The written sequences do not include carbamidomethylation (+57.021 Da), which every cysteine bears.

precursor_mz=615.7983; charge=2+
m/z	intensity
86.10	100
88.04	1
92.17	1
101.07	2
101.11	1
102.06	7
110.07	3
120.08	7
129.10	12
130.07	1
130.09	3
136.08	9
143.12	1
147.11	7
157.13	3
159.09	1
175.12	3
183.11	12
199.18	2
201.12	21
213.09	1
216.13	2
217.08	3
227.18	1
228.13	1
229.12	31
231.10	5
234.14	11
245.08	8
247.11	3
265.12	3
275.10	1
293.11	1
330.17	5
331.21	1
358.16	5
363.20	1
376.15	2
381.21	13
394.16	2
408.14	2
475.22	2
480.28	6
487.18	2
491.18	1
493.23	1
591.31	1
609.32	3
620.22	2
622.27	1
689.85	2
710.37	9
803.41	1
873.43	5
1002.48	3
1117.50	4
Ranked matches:
1) IDEYTEVFSK (confidence 0.99)
Mods: none
Molecular formula: C56H83N11O20
Precursor error: +0.4 ppm
Cleavages seen: 9 of 9
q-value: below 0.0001
Organism: Aliivibrio salmonicida
Neutral mass: 1229.582 Da
Order not shown by the fragments: none
Peak labels: y1 147.11; y2 234.14; y3 381.21; y4 480.28; y5 609.32; y6 710.37; y7 873.43; y8 1002.48; y9 1117.50; b2 229.12; b3 358.16; b5 622.27; y1-H2O 129.10; y1-NH3 130.09; y2-H2O 216.13; y3-H2O 363.20; y5-H2O 591.31; y8-NH3(2+) 493.23; a2 201.12; a3 330.17; int TE-H2O 213.09; int DE-CO 217.08; int TE 231.10; int DE 245.08; int YT-H2O 247.11; int YT 265.12; int EY-H2O 275.10; int EY 293.11; int EYT-H2O 376.15; int EYT 394.16; int DEY 408.14; imm L/I 86.10; imm D 88.04; imm K 101.11; imm E 102.06; imm F 120.08; imm Y 136.08

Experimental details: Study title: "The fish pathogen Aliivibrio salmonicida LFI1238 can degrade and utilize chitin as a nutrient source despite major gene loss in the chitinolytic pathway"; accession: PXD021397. Species of origin: Aliivibrio salmonicida LFI1238. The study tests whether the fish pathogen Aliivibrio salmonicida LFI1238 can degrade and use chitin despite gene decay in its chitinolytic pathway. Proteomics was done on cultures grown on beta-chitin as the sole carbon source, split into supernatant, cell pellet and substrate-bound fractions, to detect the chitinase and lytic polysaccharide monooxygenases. The sample: strain: LFI1238; medium: minimal medium with 1% beta-chitin as sole carbon source; time: mid-exponential phase. The protein sample was treated with trypsin for digestion. Recorded with HCD fragmentation (instrument: Q Exactive).